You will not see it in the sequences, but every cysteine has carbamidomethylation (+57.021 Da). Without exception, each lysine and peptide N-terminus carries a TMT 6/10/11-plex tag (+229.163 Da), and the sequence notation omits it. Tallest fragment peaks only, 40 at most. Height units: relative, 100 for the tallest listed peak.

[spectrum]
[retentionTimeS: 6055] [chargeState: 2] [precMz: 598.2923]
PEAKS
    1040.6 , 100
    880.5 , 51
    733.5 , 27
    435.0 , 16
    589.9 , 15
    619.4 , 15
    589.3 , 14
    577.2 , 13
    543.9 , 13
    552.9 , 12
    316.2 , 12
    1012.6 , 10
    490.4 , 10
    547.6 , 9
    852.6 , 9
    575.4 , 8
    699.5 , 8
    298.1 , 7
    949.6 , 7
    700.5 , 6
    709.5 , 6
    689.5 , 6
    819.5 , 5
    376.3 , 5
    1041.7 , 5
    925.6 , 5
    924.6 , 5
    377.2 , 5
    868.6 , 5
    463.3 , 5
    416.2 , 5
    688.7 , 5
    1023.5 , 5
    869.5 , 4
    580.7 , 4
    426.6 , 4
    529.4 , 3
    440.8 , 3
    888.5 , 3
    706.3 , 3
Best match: FLENFCH [0.99]
Chemical formula: C52[13C]4H79N12[15N]O14S; Explained intensity: 64%; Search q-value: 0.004; Protein's organism: Homo sapiens; Observed mass: 1194.570 Da; Order not fixed by the main ion series: none
Marked peaks:
m/z 298.1: y2-18
m/z 316.2: y2
m/z 463.3: y3
m/z 490.4: b2
m/z 577.2: y4
m/z 589.3: prec-18^2
m/z 619.4: b3
m/z 706.3: y5
m/z 733.5: b4
m/z 819.5: y6
m/z 852.6: a5
m/z 880.5: b5
m/z 1012.6: a6
m/z 1023.5: b6-17
m/z 1040.6: b6
m/z 1041.7: b6 iso1

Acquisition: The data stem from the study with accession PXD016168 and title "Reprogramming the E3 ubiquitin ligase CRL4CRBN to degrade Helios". Taxonomy: Homo sapiens. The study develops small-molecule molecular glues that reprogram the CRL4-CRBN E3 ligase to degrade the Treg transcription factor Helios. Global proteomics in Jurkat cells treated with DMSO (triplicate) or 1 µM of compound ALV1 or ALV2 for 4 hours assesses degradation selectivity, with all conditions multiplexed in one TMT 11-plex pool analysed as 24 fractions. The sample: run type: fraction series; strain: Jurkat; material: cells; health: T-cell acute lymphoblastic leukemia cell line; time: 4 hours; tmt channels: vehicle (DMSO) x3, ALV1 1 µM, ALV2 1 µM; fraction: 15. The proteins underwent trypsin digestion. Mass spectrometer Orbitrap Fusion Lumos, fragmentation CID. Low-resolution MS/MS; allow 0.5 m/z on fragment masses.